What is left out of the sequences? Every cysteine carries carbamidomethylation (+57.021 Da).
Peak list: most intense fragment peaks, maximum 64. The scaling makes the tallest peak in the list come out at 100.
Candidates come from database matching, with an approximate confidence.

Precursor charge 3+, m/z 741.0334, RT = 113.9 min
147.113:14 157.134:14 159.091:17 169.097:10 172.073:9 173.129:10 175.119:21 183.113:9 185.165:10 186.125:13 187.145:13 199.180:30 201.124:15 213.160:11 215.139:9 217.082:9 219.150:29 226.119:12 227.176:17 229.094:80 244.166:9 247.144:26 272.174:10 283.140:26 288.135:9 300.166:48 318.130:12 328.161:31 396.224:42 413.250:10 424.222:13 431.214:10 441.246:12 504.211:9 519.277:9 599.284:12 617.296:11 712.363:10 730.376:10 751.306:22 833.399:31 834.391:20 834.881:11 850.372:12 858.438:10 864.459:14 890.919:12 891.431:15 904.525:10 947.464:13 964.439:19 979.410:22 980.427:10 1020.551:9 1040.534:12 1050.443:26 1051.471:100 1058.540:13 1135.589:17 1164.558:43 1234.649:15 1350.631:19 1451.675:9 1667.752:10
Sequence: GGNVLITDTWISMGQEDEKK
Match probability: 99%
Mods: none; Monoisotopic mass: 2220.0732 Da; Backbone bonds with an ion: 12 of 19; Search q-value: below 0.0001; Protein's organism: Rattus norvegicus; Neutral mass: 2220.078 Da; Residues whose order the peaks leave open: G1-N3, T7-D8, G14-E16, D17-K19
Ions assigned: 147.11 (y(1)), 159.09 (Imm-W), 229.09 (b(3)), 300.17 (a(4)), 318.13 (internal TDT), 328.16 (b(4)), 413.25 (a(5)), 424.22 (b(5)-NH3), 431.21 (internal ITDT), 441.25 (b(5)), 504.21 (internal TDTW), 519.28 (y(4)), 833.40 (y(7)), 834.39 (y(14)++), 890.92 (y(15)++), 947.46 (y(16)++), 964.44 (y(8)), 1051.47 (y(9)), 1164.56 (y(10)), 1350.63 (y(11)), 1451.68 (y(12)), 1667.75 (y(14))

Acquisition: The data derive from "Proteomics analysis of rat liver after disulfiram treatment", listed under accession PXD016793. The sample under study is from Rattus norvegicus. Experimental condition: strain: Sprague-Dawley; material: liver; treatment: disulfiram; dose: 100 mg/kg body weight; medium: standard diet; time: 12 weeks. enzyme=trypsin. The fragmentation method was HCD, and the measurements were made on Q Exactive.